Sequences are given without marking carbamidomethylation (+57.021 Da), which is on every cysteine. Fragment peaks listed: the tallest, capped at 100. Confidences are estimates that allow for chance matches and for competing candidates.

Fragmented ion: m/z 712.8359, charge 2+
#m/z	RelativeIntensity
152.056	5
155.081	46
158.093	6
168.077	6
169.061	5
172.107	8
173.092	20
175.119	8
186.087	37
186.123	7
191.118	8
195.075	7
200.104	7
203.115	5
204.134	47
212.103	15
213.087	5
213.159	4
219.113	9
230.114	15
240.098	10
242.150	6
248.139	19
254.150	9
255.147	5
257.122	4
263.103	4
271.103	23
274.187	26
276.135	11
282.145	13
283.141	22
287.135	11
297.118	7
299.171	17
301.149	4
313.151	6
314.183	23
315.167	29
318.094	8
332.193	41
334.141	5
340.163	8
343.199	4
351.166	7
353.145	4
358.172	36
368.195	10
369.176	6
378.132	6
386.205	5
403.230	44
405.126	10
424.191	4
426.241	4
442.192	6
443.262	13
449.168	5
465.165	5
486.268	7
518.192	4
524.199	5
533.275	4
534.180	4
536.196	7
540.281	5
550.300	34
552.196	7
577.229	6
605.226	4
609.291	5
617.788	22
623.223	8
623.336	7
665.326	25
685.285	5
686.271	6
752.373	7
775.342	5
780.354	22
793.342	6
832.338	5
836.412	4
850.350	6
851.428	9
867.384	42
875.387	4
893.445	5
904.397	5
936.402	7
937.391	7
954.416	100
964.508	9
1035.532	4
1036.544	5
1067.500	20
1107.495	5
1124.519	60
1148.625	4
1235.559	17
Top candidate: ATQGLSSDDFAQGK 0.99
PTMs: none
Formula: C59H93N17O24
Matched intensity: 69%
Protein: Periplasmic dipeptide transport protein (ABC-type dipeptide transport system, periplasmic component) (dppA, Q1LIJ6)
Organism: Cupriavidus metallidurans
Neutral mass: 1423.657 Da
Peaks accounted for:
b2-18: 155.081
internal QG-28: 158.093
internal AQ-28: 172.107
b2: 173.092
internal QG: 186.087
y2-18: 186.123
internal FA-28: 191.118
internal AQ: 200.104
y2: 204.134
internal TQ-18: 212.103
internal FA: 219.113
internal TQ: 230.114
internal AQG: 257.122
internal DF: 263.103
b3-18: 283.141
internal TQG: 287.135
internal QGL: 299.171
b3: 301.149
y3-18: 314.183
y3-17: 315.167
internal SDD: 318.094
y3: 332.193
internal DFA: 334.141
b4-18: 340.163
b4: 358.172
internal DDF: 378.132
y4-17: 386.205
y4: 403.230
internal SSDD: 405.126
internal DDFA: 449.168
internal SDDF: 465.165
y5-17: 533.275
b6-18: 540.281
y5: 550.300
y12-18^2: 617.788
y6: 665.326
y7: 780.354
y8: 867.384
y9-18: 936.402
y9-17: 937.391
y9: 954.416
y10: 1067.500
y11-17: 1107.495
y11: 1124.519
y12-17: 1235.559

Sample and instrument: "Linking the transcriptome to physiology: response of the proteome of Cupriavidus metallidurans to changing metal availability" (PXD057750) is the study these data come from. Organism: Cupriavidus metallidurans CH34. Digestion protease: trypsin. Tandem mass spectra were obtained on Orbitrap Exploris 480 by means of HCD fragmentation.